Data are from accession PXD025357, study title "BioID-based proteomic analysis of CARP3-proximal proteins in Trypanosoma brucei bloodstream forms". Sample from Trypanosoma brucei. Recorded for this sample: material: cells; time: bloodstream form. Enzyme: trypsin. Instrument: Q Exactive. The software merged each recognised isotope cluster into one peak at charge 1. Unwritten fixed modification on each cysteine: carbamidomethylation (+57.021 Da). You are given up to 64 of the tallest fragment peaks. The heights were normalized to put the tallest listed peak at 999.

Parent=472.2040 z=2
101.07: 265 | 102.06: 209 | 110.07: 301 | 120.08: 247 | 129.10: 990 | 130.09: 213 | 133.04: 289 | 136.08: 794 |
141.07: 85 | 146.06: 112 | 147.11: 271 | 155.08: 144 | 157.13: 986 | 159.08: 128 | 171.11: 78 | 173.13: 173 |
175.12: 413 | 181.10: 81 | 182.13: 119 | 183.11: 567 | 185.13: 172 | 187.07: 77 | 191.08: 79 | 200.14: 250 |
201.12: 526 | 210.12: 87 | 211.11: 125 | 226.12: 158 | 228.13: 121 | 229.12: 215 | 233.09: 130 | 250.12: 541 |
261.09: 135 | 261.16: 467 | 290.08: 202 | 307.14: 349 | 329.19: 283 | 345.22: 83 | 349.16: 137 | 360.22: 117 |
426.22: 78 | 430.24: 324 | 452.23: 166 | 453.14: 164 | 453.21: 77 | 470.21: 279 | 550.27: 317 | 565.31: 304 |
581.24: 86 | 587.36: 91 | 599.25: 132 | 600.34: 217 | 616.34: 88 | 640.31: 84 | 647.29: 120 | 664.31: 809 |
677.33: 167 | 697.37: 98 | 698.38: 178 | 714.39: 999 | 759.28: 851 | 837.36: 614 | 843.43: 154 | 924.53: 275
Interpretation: ALCEYCK (prob. 99%)
Molecular formula: C39H62N10O13S2; From protein: 9,11-endoperoxide prostaglandin H2 reductase (Q9GV41); Species: Trypanosoma brucei; Neutral mass: 942.393 Da; Residues the ladder does not order: A1-L2
Explained peaks: 102.06 is imm. E; 129.10 is y1-H2O; 130.09 is y1-NH3; 133.04 is imm. C(cam); 136.08 is imm. Y; 147.11 is y1; 157.13 is a2; 185.13 is b2; 307.14 is y2; 453.14 is internal-CEY; 470.21 is y3; 581.24 is y4-H2O; 599.25 is y4; 759.28 is y5